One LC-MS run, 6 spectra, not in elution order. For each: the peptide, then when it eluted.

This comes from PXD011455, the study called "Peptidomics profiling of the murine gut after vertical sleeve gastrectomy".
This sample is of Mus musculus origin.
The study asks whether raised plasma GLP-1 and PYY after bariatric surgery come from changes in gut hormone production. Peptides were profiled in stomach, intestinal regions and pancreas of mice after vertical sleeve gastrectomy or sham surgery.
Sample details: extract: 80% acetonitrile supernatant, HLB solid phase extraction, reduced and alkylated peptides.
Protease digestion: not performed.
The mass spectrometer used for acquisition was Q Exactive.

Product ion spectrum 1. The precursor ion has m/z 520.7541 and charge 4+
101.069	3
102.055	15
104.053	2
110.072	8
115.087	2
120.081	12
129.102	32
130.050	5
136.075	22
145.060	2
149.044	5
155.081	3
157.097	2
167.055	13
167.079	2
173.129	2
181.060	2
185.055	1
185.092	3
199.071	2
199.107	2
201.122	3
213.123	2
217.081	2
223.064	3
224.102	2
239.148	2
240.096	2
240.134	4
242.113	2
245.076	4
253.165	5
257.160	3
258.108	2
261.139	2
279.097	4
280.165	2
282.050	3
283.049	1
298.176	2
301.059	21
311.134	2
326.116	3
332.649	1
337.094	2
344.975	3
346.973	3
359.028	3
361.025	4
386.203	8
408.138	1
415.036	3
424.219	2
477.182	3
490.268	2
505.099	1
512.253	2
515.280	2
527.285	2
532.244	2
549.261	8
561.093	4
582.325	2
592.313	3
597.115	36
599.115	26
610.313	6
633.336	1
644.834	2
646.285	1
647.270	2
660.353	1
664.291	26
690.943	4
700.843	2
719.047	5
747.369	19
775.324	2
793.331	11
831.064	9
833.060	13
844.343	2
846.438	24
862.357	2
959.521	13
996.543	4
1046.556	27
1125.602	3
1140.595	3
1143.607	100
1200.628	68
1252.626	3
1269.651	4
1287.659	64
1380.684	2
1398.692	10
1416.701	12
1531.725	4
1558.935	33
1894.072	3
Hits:
1. KQEYDESGPSIVHRKC(cam)F, probability 99%
Marked peaks:
101.069: imm Q
102.055: imm E
110.072: imm H
120.081: b2-18(2+)
136.075: imm Y
145.060: SG internal
155.081: GP internal
173.129: SI-28 internal
185.092: b3-17(2+)
199.071: ES-18 internal
201.122: SI internal
217.081: ES internal
224.102: SGP-18 internal
239.148: b2-18
240.096: QE-18 internal
240.134: b2-17
242.113: SGP internal
245.076: DE internal
257.160: b2
258.108: QE internal
279.097: YD internal
280.165: PSI-18 internal
298.176: PSI internal
326.116: y2
332.649: b5(2+)
386.203: b3
408.138: EYD internal
532.244: b4-17
549.261: b4
610.313: y4
646.285: b5-18
647.270: b5-17
664.291: b5
747.369: y5
775.324: b6-18
793.331: b6
846.438: y6
862.357: b7-18
959.521: y7
1046.556: y8
1125.602: y9-18
1143.607: y9
1200.628: y10
1269.651: y11-18
1287.659: y11
1398.692: y12-18
1416.701: y12
1531.725: y13
RT (min): 30.8

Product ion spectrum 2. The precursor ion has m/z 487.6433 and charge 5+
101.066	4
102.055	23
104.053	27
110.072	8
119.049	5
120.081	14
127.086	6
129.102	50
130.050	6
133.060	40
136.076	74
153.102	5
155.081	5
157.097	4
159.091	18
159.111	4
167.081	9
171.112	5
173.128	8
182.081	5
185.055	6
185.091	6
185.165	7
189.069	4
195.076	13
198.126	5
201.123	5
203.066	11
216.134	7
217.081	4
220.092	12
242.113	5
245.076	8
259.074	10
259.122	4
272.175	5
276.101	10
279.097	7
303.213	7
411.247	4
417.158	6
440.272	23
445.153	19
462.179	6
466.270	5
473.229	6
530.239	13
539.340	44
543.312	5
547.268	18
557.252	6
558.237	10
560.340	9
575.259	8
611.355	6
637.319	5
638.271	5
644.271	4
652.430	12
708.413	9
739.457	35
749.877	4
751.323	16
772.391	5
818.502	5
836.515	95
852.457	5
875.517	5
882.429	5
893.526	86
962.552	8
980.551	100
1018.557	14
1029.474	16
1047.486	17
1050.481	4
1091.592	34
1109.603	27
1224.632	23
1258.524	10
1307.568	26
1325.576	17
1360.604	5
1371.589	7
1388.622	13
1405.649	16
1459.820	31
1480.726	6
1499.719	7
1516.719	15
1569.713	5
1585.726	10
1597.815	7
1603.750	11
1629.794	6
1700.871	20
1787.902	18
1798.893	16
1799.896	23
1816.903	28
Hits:
1. QM(ox)WISKQEYDESGPSIVHRK, probability 99%
Marked peaks:
102.055: imm E
104.053: imm M
110.072: imm H
127.086: GP-28 internal
129.102: y1-18
136.076: imm Y
155.081: GP internal
157.097: PS-28 internal
159.091: imm W
167.081: PS-18 internal
173.128: IS-28 internal
185.091: PS internal
201.123: IS internal
216.134: SK internal
217.081: ES internal
242.113: SGP internal
245.076: DE internal
259.074: b2-17
276.101: b2
279.097: YD internal
303.213: y2
440.272: y3
445.153: b3-17
462.179: b3
539.340: y4
547.268: a4
557.252: b4-18
558.237: b4-17
575.259: b4
652.430: y5
739.457: y6
749.877: y13-18(2+)
772.391: b6-18
818.502: y7-18
836.515: y7
875.517: y8-18
893.526: y8
962.552: y9-18
980.551: y9
1029.474: b8-18
1047.486: b8
1091.592: y10-18
1109.603: y10
1224.632: y11
1307.568: b10-18
1325.576: b10
1499.719: y13-17
1516.719: y13
Looks chimeric with: MGVNHEKYDNSLKIVSN [z=4] - y1 133.060, b2 189.069, y2 220.092, y5 560.340, b12 1388.622, b14 1629.794, y16 1816.903
RT (min): 35.5

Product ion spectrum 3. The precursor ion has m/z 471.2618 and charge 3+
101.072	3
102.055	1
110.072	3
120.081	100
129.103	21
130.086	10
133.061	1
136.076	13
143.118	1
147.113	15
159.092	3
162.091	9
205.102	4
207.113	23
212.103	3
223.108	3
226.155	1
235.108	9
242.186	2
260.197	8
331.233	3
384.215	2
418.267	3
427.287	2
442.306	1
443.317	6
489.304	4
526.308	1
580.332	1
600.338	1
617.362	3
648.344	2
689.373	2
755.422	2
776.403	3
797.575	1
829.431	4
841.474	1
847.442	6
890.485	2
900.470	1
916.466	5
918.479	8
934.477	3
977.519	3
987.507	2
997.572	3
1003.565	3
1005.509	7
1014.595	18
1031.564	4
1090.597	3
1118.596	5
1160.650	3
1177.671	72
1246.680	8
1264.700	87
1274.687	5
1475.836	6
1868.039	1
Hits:
1. FSYGRALQASALK, probability 99%
Marked peaks:
101.072: imm Q
120.081: imm F
129.103: y1-18
130.086: y1-17
136.076: imm Y
147.113: y1
207.113: a2
235.108: b2
242.186: y2-18
260.197: y2
331.233: y3
418.267: y4
489.304: y5
580.332: y11-18(2+)
600.338: y6-17
617.362: y6
997.572: y10-17
1160.650: y11-17
1177.671: y11
1246.680: y12-18
1264.700: y12
RT (min): 39.9

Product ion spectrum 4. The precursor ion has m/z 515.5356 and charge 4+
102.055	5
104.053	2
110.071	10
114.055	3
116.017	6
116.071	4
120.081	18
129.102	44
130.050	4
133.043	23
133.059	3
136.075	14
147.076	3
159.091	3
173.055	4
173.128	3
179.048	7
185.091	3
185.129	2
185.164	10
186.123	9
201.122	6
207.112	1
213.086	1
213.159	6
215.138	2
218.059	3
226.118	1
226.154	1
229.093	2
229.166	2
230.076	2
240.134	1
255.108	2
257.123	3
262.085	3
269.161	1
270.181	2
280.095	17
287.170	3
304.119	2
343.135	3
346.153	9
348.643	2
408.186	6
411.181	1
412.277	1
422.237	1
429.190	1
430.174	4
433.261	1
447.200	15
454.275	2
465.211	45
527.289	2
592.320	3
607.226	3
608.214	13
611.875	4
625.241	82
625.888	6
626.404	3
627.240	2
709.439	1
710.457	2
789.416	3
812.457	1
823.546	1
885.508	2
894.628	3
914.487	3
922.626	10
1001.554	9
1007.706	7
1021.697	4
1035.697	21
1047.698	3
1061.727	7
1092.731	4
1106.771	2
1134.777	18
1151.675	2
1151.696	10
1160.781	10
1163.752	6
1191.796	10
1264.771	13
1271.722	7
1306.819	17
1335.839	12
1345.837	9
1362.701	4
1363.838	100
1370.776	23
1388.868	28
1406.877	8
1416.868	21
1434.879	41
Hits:
1. (ac)-AAIRKKLVIVGDGAC(cam)GKTC(cam), probability 99%
Marked peaks:
114.055: b1
133.043: imm C(cam)
173.055: GD internal
179.048: y1
185.091: b2
185.129: AI internal
185.164: LV-28 internal
186.123: GK internal
213.159: LV internal
218.059: C(cam)G internal
230.076: GDG internal
262.085: y2-18
269.161: GKT-18 internal
270.181: a3
280.095: y2
287.170: GKT internal
304.119: y5-18(2+)
346.153: C(cam)GK internal
348.643: y6(2+)
408.186: y3
412.277: b7(2+)
447.200: y4-18
454.275: b4
465.211: y4
607.226: y5-18
608.214: y5-17
625.241: y5
709.439: b14-17(2+)
710.457: b6
823.546: b7
894.628: a8
922.626: b8
1007.706: a9
1035.697: b9
1106.771: a10
1134.777: b10
1191.796: b11
1306.819: b12
1335.839: a13
1345.837: b13-18
1363.838: b13
1406.877: a14
1416.868: b14-18
1434.879: b14
RT (min): 39.3

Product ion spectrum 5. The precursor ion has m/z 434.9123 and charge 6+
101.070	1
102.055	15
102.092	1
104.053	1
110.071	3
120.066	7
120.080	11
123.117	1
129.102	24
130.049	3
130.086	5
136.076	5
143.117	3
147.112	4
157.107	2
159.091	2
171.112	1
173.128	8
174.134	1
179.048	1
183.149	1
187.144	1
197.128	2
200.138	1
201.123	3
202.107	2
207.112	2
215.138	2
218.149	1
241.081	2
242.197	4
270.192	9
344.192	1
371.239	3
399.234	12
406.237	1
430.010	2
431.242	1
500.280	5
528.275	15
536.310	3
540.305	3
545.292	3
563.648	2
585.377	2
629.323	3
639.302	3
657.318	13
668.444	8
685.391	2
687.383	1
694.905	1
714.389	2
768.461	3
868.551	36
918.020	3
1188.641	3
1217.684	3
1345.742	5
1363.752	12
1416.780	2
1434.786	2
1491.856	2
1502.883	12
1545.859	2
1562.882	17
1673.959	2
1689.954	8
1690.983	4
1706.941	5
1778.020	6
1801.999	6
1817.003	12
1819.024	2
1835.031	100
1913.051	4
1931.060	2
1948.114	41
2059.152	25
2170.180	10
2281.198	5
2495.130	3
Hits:
1. RIEEELGSKAKFAGRSFRNPLAK, probability 99%
Marked peaks:
102.055: imm E
120.080: imm F
129.102: y1-18
130.086: y1-17
143.117: LG-28 internal
147.112: y1
171.112: LG internal
200.138: y2-18
201.123: y2-17
218.149: y2
242.197: a2
270.192: b2
344.192: GSKA internal
371.239: a3
399.234: b3
406.237: y11(3+)
500.280: a4
528.275: b4
536.310: y9-17(2+)
629.323: a5
639.302: b5-18
657.318: b5
918.020: y17(2+)
1345.742: y12-18
1363.752: y12
1491.856: y13
1545.859: y14-17
1562.882: y14
1673.959: y15-17
1690.983: y15
1778.020: y16
1835.031: y17
1948.114: y18
2059.152: y19-18
RT (min): 38.9

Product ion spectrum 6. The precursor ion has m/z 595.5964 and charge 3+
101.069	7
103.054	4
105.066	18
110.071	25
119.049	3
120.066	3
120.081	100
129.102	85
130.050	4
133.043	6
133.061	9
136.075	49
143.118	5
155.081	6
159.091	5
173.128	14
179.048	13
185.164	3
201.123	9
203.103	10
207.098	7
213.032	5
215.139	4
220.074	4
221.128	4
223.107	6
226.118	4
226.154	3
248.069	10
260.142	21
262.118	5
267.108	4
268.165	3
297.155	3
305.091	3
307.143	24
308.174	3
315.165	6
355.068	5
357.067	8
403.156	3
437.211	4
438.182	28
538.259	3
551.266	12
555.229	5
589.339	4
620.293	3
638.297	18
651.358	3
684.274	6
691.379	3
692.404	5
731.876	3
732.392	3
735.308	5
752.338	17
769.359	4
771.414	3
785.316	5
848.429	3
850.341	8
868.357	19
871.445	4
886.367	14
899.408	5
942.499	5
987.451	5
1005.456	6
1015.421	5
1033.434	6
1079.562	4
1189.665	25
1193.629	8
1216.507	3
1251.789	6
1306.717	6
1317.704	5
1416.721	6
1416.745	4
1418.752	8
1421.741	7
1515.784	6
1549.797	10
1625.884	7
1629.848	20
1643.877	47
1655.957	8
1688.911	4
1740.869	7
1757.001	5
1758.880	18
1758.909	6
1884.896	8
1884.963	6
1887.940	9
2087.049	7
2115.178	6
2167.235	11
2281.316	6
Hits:
1. SC(cam)GIHETTFNSIMKC(cam), probability 99%
Marked peaks:
110.071: imm H
120.081: imm F
133.043: imm C(cam)
179.048: y1
220.074: a2
248.069: b2
297.155: NSI-18 internal
305.091: b3
307.143: y2
315.165: NSI internal
437.211: GIHE internal
438.182: y3
551.266: y4
555.229: b5
620.293: y5-18
638.297: y5
684.274: b6
735.308: y6-17
752.338: y6
769.359: y13(2+)
785.316: b7
868.357: b8-18
886.367: b8
899.408: y7
1015.421: b9-18
1033.434: b9
1216.507: b11-18
RT (min): 42.3